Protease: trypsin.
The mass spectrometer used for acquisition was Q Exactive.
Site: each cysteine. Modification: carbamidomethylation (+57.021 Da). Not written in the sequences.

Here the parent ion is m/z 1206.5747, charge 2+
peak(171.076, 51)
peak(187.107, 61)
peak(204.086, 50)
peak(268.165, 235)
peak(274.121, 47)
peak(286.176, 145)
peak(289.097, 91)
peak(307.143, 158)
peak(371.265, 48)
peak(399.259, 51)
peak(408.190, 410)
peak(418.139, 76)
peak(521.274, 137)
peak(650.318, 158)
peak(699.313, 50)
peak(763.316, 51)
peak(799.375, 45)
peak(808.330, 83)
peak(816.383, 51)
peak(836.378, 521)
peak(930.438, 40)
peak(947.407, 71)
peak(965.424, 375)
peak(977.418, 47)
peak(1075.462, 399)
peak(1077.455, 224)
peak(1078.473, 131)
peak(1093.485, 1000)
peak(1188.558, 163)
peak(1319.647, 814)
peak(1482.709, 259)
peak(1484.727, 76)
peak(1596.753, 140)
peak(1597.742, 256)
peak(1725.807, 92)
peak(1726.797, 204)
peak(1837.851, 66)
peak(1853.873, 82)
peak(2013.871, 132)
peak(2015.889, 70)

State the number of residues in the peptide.
The peptide has 20 residues.

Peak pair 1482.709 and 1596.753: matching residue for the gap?
The match is asparagine (N): gap 114.044, residue mass 114.043.

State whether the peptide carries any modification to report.
No, there is none to report.

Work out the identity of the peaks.
y2 +CK 307.143, y3 +T 408.190, y4 +I 521.274, y5 +E 650.318, y7 +GE 836.378, y8 +E 965.424, y12 1482.709, y13 +N 1596.753, y14 +E 1725.807, y15 +Q 1853.873, y16 +C 2013.871, b2 +VS 187.107, b3 +V 286.176, b4 +L 399.259, b7 +CQE 816.383, b8 +N 930.438, b9 +Y 1093.485, b11 +LI 1319.647, y8-18 947.407, y9-18 1075.462, b3-18 268.165, b7-17 799.375, b10-18 1188.558, a4 371.265, int LC 274.121, int CQ 289.097, int CQE 418.139

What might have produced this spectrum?
- VSVLCQENYLIQEGEEITCK, 0.99